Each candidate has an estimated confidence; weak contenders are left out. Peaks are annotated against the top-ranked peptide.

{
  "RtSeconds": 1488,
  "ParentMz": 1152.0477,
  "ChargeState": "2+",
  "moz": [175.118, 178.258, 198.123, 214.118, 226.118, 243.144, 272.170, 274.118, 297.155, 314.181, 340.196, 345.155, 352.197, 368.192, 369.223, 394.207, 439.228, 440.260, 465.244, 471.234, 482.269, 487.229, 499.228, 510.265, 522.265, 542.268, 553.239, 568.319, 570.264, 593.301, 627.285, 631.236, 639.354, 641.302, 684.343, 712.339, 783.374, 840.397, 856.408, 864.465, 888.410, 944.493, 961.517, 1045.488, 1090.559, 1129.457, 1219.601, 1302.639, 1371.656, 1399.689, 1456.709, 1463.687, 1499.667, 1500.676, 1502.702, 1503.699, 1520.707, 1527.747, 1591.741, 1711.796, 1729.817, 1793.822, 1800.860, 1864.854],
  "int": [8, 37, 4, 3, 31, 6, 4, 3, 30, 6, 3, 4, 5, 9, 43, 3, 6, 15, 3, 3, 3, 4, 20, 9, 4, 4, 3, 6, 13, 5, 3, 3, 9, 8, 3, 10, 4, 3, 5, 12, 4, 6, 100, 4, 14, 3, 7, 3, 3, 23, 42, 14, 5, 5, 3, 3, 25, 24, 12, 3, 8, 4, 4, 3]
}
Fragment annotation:
y1 +R: 175.118
y2 +P: 272.170
y3 +P: 369.223
y4 +A: 440.260
y5 +Q: 568.319
y6 +A: 639.354
y8 +PQ: 864.465
y9 +P: 961.517
y10 +E: 1090.559
y11 +E: 1219.601
y13 +PM[Oxidation]: 1463.687
y14 +G: 1520.707
y15 +A: 1591.741
y16 +W[Oxidation]: 1793.822
y17 +A: 1864.854
y19(2+) +PQ: 1045.488
b3 +AAA: 214.118
b5 +PQ: 439.228
b6 +A: 510.265
b7 +W[Oxidation]: 712.339
b8 +A: 783.374
b9 +G: 840.397
y3-17: 352.197
y9-17: 944.493
y12-64: 1302.639
y13-64: 1399.689
y14-64: 1456.709
y14-18: 1502.702
y15-64: 1527.747
y16-64: 1729.817
y16-18(2+): 888.410
y17-64: 1800.860
a6: 482.269
a7: 684.343
internal PQ-28: 198.123
internal PQ: 226.118
internal AW[Oxidation]: 274.118
internal APQ: 297.155
internal AW[Oxidation]A: 345.155
internal AAPQ: 368.192
internal PPQA: 394.207
internal PQAW[Oxidation]: 499.228
internal PPQAQ: 522.265
internal PQAW[Oxidation]A: 570.264
internal PPQAQA: 593.301
internal PQAW[Oxidation]AG: 627.285
y14-18 M+1: 1503.699
Peptide call: AAAPQAW[Oxidation]AGPM[Oxidation]EEPPQAQAPPR, 0.90
Modified residues: oxidation on W7 and oxidation on M11 | Molecular formula: C100H151N29O32S | Calculated mass: 2302.0801 Da | Explained intensity: 85% | Bond coverage: 16 of 21 | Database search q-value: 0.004 | Protein match: Drebrin (DBN1, Q16643) | Precursor neutral mass: 2302.081 Da

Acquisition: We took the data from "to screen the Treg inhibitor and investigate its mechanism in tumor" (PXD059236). Source organism: Homo sapiens. The sample: strain: HEK293T expressing RUNX1-Clu-Myc; genotype: overexpression of RUNX1-Clu-Myc; treatment: MG132 then Lanatoside C; dose: MG132 5 µM; time: MG132 1 h, then Lanatoside C 6 h. Enzymatic digestion was performed using trypsin. Instrument used: Orbitrap Fusion Lumos. Fragmentation used: HCD.